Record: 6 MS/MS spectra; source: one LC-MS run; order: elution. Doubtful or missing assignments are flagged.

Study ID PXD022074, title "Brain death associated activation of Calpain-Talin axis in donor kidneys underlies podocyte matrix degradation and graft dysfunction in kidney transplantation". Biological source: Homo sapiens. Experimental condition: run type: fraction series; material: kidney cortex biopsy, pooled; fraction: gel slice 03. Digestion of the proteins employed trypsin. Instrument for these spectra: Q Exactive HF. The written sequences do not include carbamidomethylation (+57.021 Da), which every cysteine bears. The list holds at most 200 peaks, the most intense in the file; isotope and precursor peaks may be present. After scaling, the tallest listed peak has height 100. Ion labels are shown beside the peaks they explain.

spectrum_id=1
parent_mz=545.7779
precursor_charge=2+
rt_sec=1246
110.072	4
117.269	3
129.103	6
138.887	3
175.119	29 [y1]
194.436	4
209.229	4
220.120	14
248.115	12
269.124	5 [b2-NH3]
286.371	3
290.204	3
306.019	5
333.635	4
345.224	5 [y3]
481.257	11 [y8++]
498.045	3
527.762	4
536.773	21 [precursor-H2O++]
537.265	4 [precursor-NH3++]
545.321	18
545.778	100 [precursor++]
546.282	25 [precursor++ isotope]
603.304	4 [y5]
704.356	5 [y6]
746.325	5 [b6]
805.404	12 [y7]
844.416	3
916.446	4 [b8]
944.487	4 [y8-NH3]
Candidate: ERTTEEVAR
Chance of being right: 99%

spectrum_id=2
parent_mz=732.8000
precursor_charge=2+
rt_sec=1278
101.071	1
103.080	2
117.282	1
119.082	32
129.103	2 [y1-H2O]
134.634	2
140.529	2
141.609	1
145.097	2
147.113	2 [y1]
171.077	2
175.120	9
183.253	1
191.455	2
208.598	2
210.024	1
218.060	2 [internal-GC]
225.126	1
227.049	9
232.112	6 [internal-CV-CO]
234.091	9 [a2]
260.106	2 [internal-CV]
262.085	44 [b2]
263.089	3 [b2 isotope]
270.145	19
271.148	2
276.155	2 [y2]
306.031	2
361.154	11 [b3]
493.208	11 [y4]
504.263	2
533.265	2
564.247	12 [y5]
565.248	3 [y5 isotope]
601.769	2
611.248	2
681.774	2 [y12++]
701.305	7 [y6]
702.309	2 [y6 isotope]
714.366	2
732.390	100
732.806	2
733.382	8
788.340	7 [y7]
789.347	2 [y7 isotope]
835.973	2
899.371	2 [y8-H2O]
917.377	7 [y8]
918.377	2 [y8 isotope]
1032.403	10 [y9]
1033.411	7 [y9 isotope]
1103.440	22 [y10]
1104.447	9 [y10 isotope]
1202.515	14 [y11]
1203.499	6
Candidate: TCVADESHAGCEK as its M+1 isotope
Chance of being right: 90%

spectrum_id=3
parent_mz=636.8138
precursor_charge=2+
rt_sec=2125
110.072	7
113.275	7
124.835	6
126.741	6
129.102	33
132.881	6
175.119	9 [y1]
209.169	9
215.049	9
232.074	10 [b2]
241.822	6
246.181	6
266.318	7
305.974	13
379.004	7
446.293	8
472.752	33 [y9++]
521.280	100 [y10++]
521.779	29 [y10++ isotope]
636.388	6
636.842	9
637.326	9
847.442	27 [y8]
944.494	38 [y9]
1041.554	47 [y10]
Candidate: ACPPGTAACLVR
Chance of being right: 90%

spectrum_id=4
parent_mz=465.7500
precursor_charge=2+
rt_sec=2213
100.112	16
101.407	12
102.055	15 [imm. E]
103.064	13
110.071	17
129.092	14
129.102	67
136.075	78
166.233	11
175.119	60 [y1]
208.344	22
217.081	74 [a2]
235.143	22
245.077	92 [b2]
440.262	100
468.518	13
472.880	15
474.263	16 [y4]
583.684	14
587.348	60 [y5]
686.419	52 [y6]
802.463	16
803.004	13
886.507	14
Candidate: DEVIEAVR
Chance of being right: 80%
Alternative assignments: other [20%]

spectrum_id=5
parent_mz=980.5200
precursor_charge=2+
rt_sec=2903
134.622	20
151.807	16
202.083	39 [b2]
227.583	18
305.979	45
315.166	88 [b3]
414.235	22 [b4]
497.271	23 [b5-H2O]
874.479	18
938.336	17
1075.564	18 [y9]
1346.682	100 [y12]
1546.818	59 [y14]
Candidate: SNIVTVGDVEEINKTVSR
Chance of being right: 90%

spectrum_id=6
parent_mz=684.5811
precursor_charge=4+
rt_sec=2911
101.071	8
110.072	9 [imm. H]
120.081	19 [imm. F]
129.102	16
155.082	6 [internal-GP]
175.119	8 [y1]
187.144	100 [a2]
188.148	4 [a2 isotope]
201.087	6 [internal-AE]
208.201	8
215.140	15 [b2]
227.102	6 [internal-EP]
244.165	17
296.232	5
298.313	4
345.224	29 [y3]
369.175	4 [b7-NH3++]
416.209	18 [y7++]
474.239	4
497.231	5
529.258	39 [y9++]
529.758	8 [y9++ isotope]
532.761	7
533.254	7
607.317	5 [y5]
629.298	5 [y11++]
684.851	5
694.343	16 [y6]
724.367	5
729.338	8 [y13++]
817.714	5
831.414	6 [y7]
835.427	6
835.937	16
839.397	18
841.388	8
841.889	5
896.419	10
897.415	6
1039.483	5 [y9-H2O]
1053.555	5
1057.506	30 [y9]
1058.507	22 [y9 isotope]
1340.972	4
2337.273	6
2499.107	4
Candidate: TLPNGRDALDGPAAEAEPEHSFDGLR
Chance of being right: 90%